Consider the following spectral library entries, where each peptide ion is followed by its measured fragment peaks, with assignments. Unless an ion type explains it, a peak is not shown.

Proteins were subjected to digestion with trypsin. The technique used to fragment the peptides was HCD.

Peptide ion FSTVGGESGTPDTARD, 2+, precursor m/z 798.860
217.094 , 10 [b2-18]
235.110 , 8 [b2]
244.090 , 8 [int(GGE)]
318.143 , 34 [b3-18]
462.227 , 20 [y4]
674.305 , 39 [y6]
832.369 , 22 [y8]
919.405 , 34 [y9]
1048.457 , 14 [y10]
1105.485 , 22 [y11]
1144.459 , 8 [y12-18]
1162.492 , 100 [y12]
1261.541 , 16 [y13]
1362.601 , 10 [y14]
Estimated probability: 0.99

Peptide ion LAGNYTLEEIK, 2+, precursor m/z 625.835
129.102 , 18 [y1-18]
130.086 , 8 [y1-17]
136.075 , 47 [Imm-Y]
147.112 , 23 [y1]
157.133 , 51 [a2]
185.127 , 47 [b2]
260.197 , 15 [y2]
356.193 , 10 [b4]
371.223 , 8 [y3-18]
389.232 , 10 [y3]
518.279 , 16 [y4]
560.298 , 9 [y10-18^2]
617.308 , 20 [precursor-17^2]
631.367 , 24 [y5]
732.413 , 52 [y6]
895.466 , 34 [y7]
1009.508 , 16 [y8]
1066.540 , 100 [y9]
1137.572 , 44 [y10]
Estimated probability: 0.99

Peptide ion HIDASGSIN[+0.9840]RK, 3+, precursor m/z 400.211
86.096 , 47 [Imm-L/I]
110.071 , 76 [Imm-H]
129.102 , 100 [y1-18]
130.086 , 46 [y1-17]
147.112 , 99 [y1]
223.154 , 34 [a2]
251.148 , 29 [b2]
253.619 , 27 [b5-18^2]
266.164 , 24 [y4^2]
282.136 , 17 [b6-18^2]
303.214 , 62 [y2]
366.178 , 45 [b3]
391.196 , 32 [b8^2]
418.241 , 77 [y3]
437.212 , 31 [b4]
506.238 , 33 [b5-18]
531.321 , 45 [y4]
581.264 , 21 [b6]
618.356 , 21 [y5]
675.374 , 33 [y6]
Estimated probability: 0.99

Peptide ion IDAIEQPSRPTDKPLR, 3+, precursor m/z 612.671
175.118 , 38 [y1]
201.122 , 20 [a2]
229.117 , 38 [b2]
300.155 , 41 [b3]
345.175 , 9 [int(TDK)]
513.351 , 44 [y4]
583.836 , 50 [y10^2]
647.863 , 45 [y11^2]
712.386 , 88 [y12^2]
717.367 , 59 [b13-18^2]
768.927 , 27 [y13^2]
804.446 , 84 [y14^2]
853.453 , 10 [y15-17^2]
861.959 , 61 [y15^2]
862.461 , 100 [y15^2 iso1]
Estimated probability: 0.99

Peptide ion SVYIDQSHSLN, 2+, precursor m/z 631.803
110.072 , 7 [Imm-H]
133.061 , 19 [y1]
136.075 , 69 [Imm-Y]
159.112 , 100 [a2]
187.107 , 45 [b2]
249.160 , 53 [int(YI-28)]
277.156 , 13 [int(YI)]
350.171 , 33 [b3]
668.309 , 25 [y6-17]
685.326 , 12 [y6]
800.354 , 65 [y7]
913.428 , 41 [y8]
1076.491 , 49 [y9]
Estimated probability: 0.99